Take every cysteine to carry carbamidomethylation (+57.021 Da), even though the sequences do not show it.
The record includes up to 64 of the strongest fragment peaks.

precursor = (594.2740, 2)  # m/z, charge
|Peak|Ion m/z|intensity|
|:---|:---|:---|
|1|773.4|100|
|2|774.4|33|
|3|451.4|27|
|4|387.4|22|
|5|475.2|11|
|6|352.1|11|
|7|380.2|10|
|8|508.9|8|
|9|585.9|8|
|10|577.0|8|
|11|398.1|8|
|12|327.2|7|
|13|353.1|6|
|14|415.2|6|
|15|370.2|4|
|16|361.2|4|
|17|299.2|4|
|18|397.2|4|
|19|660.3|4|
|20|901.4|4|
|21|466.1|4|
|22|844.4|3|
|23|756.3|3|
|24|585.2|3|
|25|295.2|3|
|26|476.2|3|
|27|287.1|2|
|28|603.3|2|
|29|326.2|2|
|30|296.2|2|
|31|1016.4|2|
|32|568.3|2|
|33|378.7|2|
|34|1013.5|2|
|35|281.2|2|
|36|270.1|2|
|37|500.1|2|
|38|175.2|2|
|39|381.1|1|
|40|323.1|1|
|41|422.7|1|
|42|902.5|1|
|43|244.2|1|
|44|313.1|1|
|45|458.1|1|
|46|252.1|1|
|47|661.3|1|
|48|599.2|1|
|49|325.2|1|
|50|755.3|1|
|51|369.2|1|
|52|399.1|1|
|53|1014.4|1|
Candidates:
#1 GNDGAP[Oxidation]GKNGER [strong]
Chemical formula: C45H74N18O20; Theoretical neutral mass: 1186.5327 Da; Bonds covered: 8 of 11; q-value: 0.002; Taxon: Mus musculus; Order taken from the database: G1-N2, G10-R12
Peak identities: y7 at 773.4, y7 M+1 at 774.4, y9^2+ at 451.4, y7^2+ at 387.4, y4 at 475.2, y10^2+ at 508.9, b5-NH3 at 398.1, b4-NH3 at 327.2, b5 at 415.2, y3 at 361.2, b5-H2O at 397.2, y6 at 660.3, y9 at 901.4, y8 at 844.4, y7-NH3 at 756.3, b7 at 585.2, y4 M+1 at 476.2, y5 at 603.3, b4-H2O at 326.2, y10 at 1016.4, y9 M+1 at 902.5, y6 M+1 at 661.3, b5-NH3 M+1 at 399.1

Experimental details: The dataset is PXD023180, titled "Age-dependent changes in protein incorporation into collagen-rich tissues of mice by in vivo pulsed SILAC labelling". Source organism: Mus musculus. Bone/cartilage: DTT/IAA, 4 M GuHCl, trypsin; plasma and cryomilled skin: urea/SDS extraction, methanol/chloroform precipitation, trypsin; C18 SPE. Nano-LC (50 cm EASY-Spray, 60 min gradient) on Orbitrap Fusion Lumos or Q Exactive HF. The protease here was trypsin. The peptide ions were fragmented by CID. MS2 resolution: low (0.5 m/z tolerance).